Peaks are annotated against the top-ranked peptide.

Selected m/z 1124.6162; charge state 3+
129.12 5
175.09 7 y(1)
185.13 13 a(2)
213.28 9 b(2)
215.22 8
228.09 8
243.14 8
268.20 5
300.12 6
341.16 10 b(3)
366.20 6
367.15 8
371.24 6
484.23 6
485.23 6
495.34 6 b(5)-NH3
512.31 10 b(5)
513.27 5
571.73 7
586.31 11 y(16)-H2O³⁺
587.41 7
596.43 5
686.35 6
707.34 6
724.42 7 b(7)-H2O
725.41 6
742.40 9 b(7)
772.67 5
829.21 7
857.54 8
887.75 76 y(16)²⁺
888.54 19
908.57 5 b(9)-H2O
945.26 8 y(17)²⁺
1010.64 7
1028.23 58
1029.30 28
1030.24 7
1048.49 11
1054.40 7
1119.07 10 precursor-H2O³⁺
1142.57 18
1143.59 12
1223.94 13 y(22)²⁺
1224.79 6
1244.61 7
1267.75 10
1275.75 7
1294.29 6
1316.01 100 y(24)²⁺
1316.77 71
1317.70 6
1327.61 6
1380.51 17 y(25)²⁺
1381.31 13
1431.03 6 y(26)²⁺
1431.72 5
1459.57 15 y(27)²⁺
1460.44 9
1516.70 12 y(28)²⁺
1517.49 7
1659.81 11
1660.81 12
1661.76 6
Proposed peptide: LVQNGTEPSSLPFLDPNARPLVPEVSIKTPR
Reliability: fairly high
Also possible: none in contention
Formula: C151H247N41O46 | Precursor mass error: +0.6 ppm | Explained intensity: 42% | Backbone bonds with an ion: 10 of 30 | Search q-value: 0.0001 | Organism: Homo sapiens | Observed mass: 3370.827 Da | Order taken from the database: L1-V2, P8-S9, S10-L14, P16-P30

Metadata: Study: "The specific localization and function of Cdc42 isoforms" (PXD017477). Sample: Homo sapiens. The sample: strain: HEK; material: cell lysate; extract: GFP-Trap immunoprecipitation, on-bead trypsin/LysC digest; time: 2 days after transfection. Cleaved with trypsin. Fragmentation by HCD; spectra measured on Orbitrap Fusion. Fragments were measured at unit resolution, so match them within 0.5 m/z.